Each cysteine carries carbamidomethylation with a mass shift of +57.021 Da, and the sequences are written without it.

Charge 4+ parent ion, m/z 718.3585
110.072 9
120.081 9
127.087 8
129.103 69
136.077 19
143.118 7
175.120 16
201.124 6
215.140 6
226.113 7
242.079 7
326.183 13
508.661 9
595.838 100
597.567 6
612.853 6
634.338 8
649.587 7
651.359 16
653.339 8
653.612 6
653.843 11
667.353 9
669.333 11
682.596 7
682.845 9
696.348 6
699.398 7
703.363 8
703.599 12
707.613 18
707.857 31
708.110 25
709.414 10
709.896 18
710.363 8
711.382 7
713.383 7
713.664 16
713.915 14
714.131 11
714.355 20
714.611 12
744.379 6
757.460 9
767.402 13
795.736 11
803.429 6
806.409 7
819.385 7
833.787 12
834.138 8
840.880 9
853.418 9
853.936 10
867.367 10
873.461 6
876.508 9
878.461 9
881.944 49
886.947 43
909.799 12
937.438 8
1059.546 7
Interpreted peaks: y1 +R = 175.120, y10++ = 595.838, y11++ +D = 653.339, y12++ +L = 709.896, y13++ +D = 767.402, y15++ +GD = 853.418, y16++ +G = 881.944, y19++ +NLK = 1059.546, b7 = 867.367, b15++ = 840.880, b2-H2O = 242.079, immonium H = 110.072, immonium Y = 136.077, y11++ M+1 = 653.843
Potential peptides:
* [+43.0058]-TDLNHENLKGGDDLDPNYVLSSRVR (prob. 35%)
* another sequence or form (prob. 65%)
Measured neutral mass: 2869.405 Da

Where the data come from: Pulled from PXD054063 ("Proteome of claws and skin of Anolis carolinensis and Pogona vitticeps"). Species listed for the study: Anolis carolinensis and Pogona vitticeps. Conditions of this sample: material: back skin. Digestion: trypsin. Tandem mass spectra were obtained on Orbitrap Exploris 480 by means of HCD fragmentation.